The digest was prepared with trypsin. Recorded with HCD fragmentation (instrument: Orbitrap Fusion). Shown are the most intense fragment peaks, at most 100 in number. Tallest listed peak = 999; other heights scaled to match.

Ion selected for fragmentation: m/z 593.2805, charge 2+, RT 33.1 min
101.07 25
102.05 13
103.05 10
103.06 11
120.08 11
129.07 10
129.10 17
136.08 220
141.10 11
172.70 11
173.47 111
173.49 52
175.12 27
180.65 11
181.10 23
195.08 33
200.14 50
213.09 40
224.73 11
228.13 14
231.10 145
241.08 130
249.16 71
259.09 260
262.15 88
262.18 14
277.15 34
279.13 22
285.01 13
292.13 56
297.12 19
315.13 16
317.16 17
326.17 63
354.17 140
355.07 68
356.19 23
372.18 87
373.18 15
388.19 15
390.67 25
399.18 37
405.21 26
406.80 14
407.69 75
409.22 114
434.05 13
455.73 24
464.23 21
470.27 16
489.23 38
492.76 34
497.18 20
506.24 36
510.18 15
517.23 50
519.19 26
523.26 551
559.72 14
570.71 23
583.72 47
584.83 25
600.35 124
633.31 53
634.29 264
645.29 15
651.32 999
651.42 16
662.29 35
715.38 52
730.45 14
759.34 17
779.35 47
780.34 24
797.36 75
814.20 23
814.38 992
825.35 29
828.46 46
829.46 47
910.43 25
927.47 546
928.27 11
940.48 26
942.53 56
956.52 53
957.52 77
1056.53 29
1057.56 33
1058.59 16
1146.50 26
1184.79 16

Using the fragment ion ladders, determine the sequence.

The precursor, m/z 593.2805 with charge state 2+, has neutral mass 1184.546 Da.

y series, C-terminal end first, starting from the mass of water plus a proton (19.018):
y1 175.12: +156.10 = R
y2 262.15: +87.03 = S
y3 409.22: +147.07 = F
y4 523.26: +114.04 = N
y5 651.32: +128.06 = Q
y6 814.38: +163.06 = Y
y7 927.47: +113.09 = L/I
Last y -> MH+ (whole peptide): 258.08 = a mass that would fit E + E

b ladder (N-terminus first), start = proton (1.007):
b2 259.09: +258.08 = a mass that would fit E + E
b3 372.18: +113.09 = L/I

So far the sequence reads <258.08>LYQNFSR, with masses in place of the unread parts. I and L are not distinguished.

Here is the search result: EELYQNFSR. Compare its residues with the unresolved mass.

Gap 258.08 -> EE (258.085)
Peptide mass: 1184.546 Da (calculated).

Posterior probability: 0.99
Fragment ions:
101.07,imm Q
102.05,a1
120.08,imm F
136.08,imm Y
175.12,y1
231.10,a2
241.08,b2-H2O
249.16,internal-LY-CO
259.09,b2
262.15,y2
277.15,internal-LY
292.13,internal-YQ
317.16,y5-H2O++
354.17,b3-H2O
372.18,b3
399.18,y6-NH3++
405.21,internal-LYQ
407.69,y6++
409.22,y3
455.73,y7-NH3++
464.23,y7++
506.24,y4-NH3
517.23,b4-H2O
523.26,y4
633.31,y5-H2O
634.29,y5-NH3
645.29,b5-H2O
651.32,y5
759.34,b6-H2O
797.36,y6-NH3
814.38,y6
910.43,y7-NH3
927.47,y7